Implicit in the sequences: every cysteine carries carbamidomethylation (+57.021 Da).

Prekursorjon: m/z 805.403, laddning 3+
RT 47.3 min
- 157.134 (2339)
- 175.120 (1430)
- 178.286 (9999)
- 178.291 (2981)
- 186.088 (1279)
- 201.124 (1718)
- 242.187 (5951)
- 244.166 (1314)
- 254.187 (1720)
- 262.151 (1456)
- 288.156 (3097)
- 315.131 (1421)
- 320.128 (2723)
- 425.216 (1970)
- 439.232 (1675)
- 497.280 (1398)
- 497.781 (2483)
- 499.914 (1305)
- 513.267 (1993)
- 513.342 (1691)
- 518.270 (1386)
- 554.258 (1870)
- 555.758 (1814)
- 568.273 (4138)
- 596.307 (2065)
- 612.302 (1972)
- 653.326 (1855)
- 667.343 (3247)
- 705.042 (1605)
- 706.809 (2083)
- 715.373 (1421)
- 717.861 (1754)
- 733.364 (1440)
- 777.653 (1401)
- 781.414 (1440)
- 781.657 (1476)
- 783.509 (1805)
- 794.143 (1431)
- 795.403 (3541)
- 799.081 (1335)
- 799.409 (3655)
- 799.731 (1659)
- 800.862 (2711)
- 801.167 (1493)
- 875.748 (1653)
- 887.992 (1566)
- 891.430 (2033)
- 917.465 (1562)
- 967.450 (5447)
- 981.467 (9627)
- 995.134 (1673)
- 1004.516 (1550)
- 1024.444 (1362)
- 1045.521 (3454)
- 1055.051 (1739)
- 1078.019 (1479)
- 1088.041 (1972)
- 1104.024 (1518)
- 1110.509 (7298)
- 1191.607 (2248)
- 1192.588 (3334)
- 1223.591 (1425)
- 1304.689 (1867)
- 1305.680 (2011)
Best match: KATIVNAGSSDFLEGEQVE(+14.02)YSR 40%
Observed mass: 2413.187 Da
Peak annotations:
ion	m/z
y1	175.120
y2	262.151
y3	425.216
y4	568.273
y5	667.343
y6	795.403
y8	981.467
y9	1110.509
y9^2	555.758
y10	1223.591
y10^2	612.302
b5	513.342
b12	1191.607
b12^2	596.307
b13	1304.689
precursor-NH3^3	799.731
int. GEQ	315.131

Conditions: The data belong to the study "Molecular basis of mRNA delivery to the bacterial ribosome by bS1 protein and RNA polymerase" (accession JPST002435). This one is from Escherichia coli. The sample: fraction: peptide SEC fraction 7. The proteins underwent trypsin digestion. Precursors were fragmented using HCD; instrument: Orbitrap Fusion Lumos.